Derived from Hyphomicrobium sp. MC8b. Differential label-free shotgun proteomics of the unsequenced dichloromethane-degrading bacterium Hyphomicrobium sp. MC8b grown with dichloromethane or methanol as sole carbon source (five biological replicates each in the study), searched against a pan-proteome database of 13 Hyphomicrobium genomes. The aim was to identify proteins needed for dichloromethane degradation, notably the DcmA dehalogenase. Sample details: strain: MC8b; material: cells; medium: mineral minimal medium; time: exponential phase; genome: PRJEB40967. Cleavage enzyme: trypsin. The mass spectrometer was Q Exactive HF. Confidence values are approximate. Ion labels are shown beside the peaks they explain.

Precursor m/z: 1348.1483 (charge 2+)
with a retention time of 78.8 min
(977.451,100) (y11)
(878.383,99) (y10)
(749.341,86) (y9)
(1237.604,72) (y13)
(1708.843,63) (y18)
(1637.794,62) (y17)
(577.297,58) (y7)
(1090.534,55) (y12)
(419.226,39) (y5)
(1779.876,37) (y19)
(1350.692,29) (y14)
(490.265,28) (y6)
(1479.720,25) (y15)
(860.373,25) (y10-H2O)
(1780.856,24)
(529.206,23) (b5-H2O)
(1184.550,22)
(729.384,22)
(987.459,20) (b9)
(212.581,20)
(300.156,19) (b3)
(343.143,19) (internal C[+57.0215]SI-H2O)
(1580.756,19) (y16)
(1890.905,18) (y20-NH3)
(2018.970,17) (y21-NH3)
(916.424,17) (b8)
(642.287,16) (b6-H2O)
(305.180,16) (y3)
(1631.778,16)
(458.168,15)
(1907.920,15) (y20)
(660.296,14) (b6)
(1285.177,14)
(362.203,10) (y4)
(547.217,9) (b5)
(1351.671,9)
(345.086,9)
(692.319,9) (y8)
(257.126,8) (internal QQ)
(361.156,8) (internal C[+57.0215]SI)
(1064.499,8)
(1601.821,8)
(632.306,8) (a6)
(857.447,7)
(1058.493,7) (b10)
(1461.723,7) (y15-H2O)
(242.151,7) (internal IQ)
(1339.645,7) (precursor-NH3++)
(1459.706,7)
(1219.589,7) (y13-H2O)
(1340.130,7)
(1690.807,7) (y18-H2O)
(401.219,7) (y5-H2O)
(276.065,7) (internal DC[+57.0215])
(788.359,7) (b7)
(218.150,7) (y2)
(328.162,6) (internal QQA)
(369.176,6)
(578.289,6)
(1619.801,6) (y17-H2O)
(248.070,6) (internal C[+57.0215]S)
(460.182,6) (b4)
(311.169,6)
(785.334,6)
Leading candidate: LADC[+57.0215]SIQQAAGTEIFIVEGDSAGGSAK
Posterior probability: 99%
Could also be: n/a
Formula: C113H183N31O43S | Monoisotopic mass: 2694.2807 Da | Error: +0.5 ppm | Bonds covered: 23 of 26 | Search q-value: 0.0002 | Protein: DNA topoisomerase 4 subunit B (parE, A0A1I7N0Q0) | Position in protein: 439-465